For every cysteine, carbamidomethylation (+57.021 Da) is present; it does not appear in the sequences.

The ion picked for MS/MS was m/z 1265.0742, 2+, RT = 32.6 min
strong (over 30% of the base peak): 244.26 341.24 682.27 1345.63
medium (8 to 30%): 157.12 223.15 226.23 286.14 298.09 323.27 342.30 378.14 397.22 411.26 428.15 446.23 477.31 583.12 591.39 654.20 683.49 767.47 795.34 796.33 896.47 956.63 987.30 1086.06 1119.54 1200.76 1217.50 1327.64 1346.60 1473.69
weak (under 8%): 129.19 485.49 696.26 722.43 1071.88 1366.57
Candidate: unassigned
Neutral mass: 2528.134 Da

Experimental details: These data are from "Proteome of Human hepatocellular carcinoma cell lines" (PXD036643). Sample from Homo sapiens. The sample: run type: fraction series; strain: HCCLM3; material: cultured cells; health: hepatocellular carcinoma; medium: DMEM with 10% fetal bovine serum; extract: whole-cell lysate tryptic peptides, high-pH reversed-phase fractionated; fraction: 4. The peptides come from proteins digested with trypsin. The instrument was Q Exactive HF, and the fragmentation method was HCD. Fragment m/z values are accurate only to about 0.5.